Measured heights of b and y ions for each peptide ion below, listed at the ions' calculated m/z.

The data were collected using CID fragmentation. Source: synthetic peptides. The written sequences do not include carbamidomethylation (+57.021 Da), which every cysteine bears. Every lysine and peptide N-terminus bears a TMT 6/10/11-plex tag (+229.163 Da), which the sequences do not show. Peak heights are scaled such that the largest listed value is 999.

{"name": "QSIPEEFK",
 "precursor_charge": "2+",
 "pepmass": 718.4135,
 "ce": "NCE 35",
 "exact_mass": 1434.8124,
 "mass": [358.229,376.276,439.745,445.261,523.344,558.345,652.387,784.440,878.482,913.483,991.566,1060.551,1078.598],
 "h": [110,819,10,260,110,430,140,80,999,60,60,340,240],
 "annotation": ["b1","y1","y5 2+","b2","y2","b3","y3","b5","y5","b6","y6","b7","y7"]}

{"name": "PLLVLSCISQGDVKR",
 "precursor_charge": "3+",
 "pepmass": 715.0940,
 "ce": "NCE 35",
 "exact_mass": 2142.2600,
 "mass": [316.226,440.307,466.280,509.796,553.391,566.338,631.445,646.353,652.460,689.869,746.472,765.544,795.945,803.494,852.576,909.029,931.552,985.081,1012.606,1018.584,1131.668,1291.699,1378.731,1512.829],
 "h": [500,416,83,166,666,333,500,166,916,500,749,416,999,333,833,333,83,749,166,333,83,83,166,166],
 "annotation": ["y3 2+","b2","y6 2+","y7 2+","b3","y8 2+","y3","y9 2+","b4","y10 2+","y4","b5","y12 2+","y5","b6","y14 2+","y6","b14 2+","b7","y7","y8","y9","y10","b12"]}

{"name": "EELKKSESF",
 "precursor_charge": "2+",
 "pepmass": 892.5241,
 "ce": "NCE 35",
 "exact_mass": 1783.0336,
 "mass": [359.213,479.802,488.255,592.358,601.339,648.900,658.431,701.947,713.421,766.469,809.985,826.451,958.597,1183.709,1296.793,1425.835],
 "h": [90,20,160,30,60,230,340,250,360,999,310,200,150,130,130,110],
 "annotation": ["b1","b4 2+","b2","y6 2+","b3","y7 2+","b5 2+","b6 2+","y8 2+","b7 2+","b8 2+","y5","b4","y6","y7","y8"]}

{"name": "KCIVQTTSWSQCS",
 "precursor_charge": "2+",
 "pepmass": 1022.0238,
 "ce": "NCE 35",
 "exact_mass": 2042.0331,
 "mass": [394.139,481.171,587.428,594.862,645.386,667.250,688.902,747.459,754.282,781.942,825.458,855.330,860.543,889.487,956.378,959.611,969.503,1084.436,1087.670,1183.505,1188.718,1289.765,1376.797,1456.620,1562.876,1649.909,1777.967],
 "h": [20,30,160,100,130,70,250,50,30,120,230,20,170,440,140,350,999,30,240,20,120,150,120,70,70,70,20],
 "annotation": ["y3","y4","b1","b6 2+","b7 2+","y5","b8 2+","b2","y6","b9 2+","b10 2+","y7","b3","b11 2+","y8","b4","b12 2+","y9","b5","y10","b6","b7","b8","y12","b9","b10","b11"]}

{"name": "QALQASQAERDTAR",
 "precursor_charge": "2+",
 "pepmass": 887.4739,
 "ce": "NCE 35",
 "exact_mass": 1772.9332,
 "mass": [347.204,358.229,429.266,462.231,473.739,542.350,618.332,656.862,670.409,673.345,714.376,741.446,747.374,764.899,800.418,828.478,956.536,1027.573,1033.502,1156.616,1312.717,1427.744,1599.829],
 "h": [999,350,300,400,100,350,300,50,350,100,549,300,100,200,799,200,150,150,50,450,150,500,50],
 "annotation": ["y3","b1","b2","y4","y8 2+","b3","y5","b10 2+","b4","y12 2+","b11 2+","b5","y6","b12 2+","b13 2+","b6","b7","b8","y9","b9","b10","b11","b13"]}

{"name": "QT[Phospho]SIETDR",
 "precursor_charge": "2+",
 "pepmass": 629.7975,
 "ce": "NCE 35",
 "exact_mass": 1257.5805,
 "mass": [290.146,358.229,391.194,520.236,539.243,720.352,739.359,868.401,901.366,969.449,1084.476],
 "h": [20,80,170,170,200,999,70,170,20,20,210],
 "annotation": ["y2","b1","y3","y4","b2","y6","b4","b5","y7","b6","b7"]}

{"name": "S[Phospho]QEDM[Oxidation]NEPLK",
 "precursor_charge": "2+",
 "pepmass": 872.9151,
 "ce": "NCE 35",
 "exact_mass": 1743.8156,
 "mass": [376.276,397.169,489.360,525.227,586.413,654.270,674.834,715.455,769.297,829.498,916.332,976.534,1030.375,1091.560,1159.418,1220.603,1348.662,1369.554],
 "h": [440,100,40,20,999,170,20,130,649,230,50,529,70,130,440,50,110,120],
 "annotation": ["y1","b1","y2","b2","y3","b3","y9 2+","y4","b4","y5","b5","y6","b6","y7","b7","y8","y9","b9"]}

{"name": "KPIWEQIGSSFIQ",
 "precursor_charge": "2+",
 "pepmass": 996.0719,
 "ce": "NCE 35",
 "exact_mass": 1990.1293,
 "mass": [587.428,620.876,638.314,677.418,705.929,749.445,751.398,792.961,797.565,866.495,879.457,923.037,983.644,1112.687,1194.579,1240.745,1353.829,1404.716,1410.851,1497.883,1584.915,1731.983],
 "h": [222,155,22,178,178,244,22,278,67,577,22,999,33,100,11,133,178,44,44,33,22,22],
 "annotation": ["b1","b6 2+","y6","b7 2+","b8 2+","b9 2+","y7","b10 2+","b3","b11 2+","y8","b12 2+","b4","b5","y10","b6","b7","y12","b8","b9","b10","b11"]}

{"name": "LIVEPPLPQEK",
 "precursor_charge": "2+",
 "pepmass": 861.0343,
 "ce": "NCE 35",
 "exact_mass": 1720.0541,
 "mass": [343.254,376.276,456.338,505.318,519.313,555.407,684.449,730.430,781.502,843.514,940.567,991.639,1037.619,1166.662,1265.730,1345.793,1378.814],
 "h": [140,50,230,30,80,220,859,310,50,30,90,90,999,70,120,20,60],
 "annotation": ["b1","y1","b2","y2","y7 2+","b3","b4","y4","b5","y5","y6","b7","y7","y8","y9","b10","y10"]}

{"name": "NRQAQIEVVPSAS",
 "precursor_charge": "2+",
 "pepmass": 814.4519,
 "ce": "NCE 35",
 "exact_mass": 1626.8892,
 "mass": [361.172,460.240,470.780,535.301,584.835,634.370,682.896,699.410,726.412,761.931,827.469,940.553,1069.595,1168.664,1267.732],
 "h": [190,50,30,290,689,999,50,20,140,200,30,50,60,130,579],
 "annotation": ["y4","y5","b6 2+","b7 2+","b8 2+","b9 2+","b10 2+","b4","b11 2+","b12 2+","b5","b6","b7","b8","b9"]}

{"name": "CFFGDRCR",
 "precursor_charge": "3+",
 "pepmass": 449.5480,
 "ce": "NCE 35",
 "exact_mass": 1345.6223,
 "mass": [175.119,246.129,303.642,332.153,335.150,390.201,405.687,479.222,491.251,506.747,537.269,586.763,663.299,684.338,741.359,856.386],
 "h": [130,999,70,50,240,430,70,140,70,240,969,200,10,130,50,420],
 "annotation": ["y1","y3 2+","y4 2+","y5 2+","y2","b1","y6 2+","y7 2+","y3","b6 2+","b2","b7 2+","y5","b3","b4","b5"]}

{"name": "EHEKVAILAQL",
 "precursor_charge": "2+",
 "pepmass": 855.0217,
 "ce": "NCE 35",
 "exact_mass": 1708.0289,
 "mass": [331.198,359.213,496.272,541.324,542.868,576.843,625.314,633.385,675.919,689.927,725.445,789.474,982.572,1081.641,1084.729,1152.678,1213.772,1265.762,1350.831,1378.846,1449.883],
 "h": [10,40,20,140,20,300,60,440,50,889,869,999,20,50,40,50,20,50,30,20,40],
 "annotation": ["y3","b1","b2","b5 2+","y8 2+","b6 2+","b3","b7 2+","y10 2+","b8 2+","b9 2+","b10 2+","b4","b5","y8","b6","y9","b7","y10","b8","b9"]}

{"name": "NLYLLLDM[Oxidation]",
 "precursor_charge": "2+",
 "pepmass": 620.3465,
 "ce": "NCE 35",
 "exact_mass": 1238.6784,
 "mass": [281.080,344.213,394.164,457.297,507.248,733.445,783.396,846.529,896.480,959.613,1074.640],
 "h": [500,81,594,391,864,459,40,999,40,891,270],
 "annotation": ["y2","b1","y3","b2","y4","b4","y6","b5","y7","b6","b7"]}